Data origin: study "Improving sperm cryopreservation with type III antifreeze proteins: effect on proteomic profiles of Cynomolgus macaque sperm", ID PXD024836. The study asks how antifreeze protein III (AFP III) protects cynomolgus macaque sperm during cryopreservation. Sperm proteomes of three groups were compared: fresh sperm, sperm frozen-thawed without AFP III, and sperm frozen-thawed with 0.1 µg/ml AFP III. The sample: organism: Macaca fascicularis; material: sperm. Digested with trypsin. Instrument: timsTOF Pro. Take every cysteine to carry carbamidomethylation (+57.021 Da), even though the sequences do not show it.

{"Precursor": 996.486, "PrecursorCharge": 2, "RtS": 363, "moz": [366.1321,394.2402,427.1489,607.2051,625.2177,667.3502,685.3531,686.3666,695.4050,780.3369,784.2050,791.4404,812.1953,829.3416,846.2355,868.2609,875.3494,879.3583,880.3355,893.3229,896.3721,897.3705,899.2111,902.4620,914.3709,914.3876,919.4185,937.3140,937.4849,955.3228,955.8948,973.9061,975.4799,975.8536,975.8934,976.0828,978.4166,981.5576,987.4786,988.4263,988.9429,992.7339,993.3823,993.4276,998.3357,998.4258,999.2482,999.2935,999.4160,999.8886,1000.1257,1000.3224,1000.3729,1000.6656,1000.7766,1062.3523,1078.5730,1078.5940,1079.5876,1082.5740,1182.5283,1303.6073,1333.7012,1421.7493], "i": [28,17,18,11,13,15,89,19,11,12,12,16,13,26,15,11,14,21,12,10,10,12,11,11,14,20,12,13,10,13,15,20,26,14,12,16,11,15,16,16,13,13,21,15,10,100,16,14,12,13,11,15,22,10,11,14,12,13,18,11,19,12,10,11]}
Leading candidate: TNNNQSPSAPPAKPPSTQR
Confidence in the match: 60%
Neutral mass: 1990.957 Da
Fragment ions:
- 394.2402: int(PPAK)
- 427.1489: b4-NH3
- 667.3502: y6-H2O
- 685.3531: y6
- 896.3721: b9-H2O
- 897.3705: b9-NH3
- 914.3876: b9
- 981.5576: y9
- 987.4786: parent-H2O++
- 993.4276: b10-H2O
- 1078.5940: y10
- 1333.7012: y13